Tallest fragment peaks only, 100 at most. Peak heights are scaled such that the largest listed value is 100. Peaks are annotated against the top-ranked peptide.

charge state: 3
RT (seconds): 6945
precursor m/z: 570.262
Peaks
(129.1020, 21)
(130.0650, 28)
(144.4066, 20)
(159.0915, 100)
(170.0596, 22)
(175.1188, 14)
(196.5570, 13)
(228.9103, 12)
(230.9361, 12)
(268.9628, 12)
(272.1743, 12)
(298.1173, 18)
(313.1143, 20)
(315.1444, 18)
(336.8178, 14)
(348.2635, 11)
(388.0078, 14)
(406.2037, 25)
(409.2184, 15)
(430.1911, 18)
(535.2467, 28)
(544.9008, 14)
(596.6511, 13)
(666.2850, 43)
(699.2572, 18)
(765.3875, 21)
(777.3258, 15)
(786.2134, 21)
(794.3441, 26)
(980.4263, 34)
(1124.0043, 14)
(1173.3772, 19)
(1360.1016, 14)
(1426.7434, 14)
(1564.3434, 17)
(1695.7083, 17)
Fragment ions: 159.09 is imm(W) | 666.29 is y6 | 980.43 is y8 | 535.25 is y5 | 794.34 is y7 | 406.20 is y4 | 313.11 is b3-H2O | 315.14 is int(WQ) | 430.19 is b4 | 175.12 is y1
Proposed sequence: QSDVWIWQMEGSSR
Estimated probability: 99%
Modifications: none | Monoisotopic mass: 1707.7675 Da | Matched intensity: 44% | Bonds covered: 7 of 13 | From protein: 3-hydroxyanthranilate 3,4-dioxygenase (HAAO, A0A671V7P0) | Species: Sparus aurata | Measured neutral mass: 1707.764 Da | Order not fixed by the main ion series: Q1-V4, W5-I6, G11-S13

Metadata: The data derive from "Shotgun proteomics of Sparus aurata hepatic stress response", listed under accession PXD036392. Sample source (organism): Sparus aurata. The sample: material: liver; trial: overcrowding; time: 54 days. Proteins were cut into peptides with trypsin. Acquisition instrument: Q Exactive.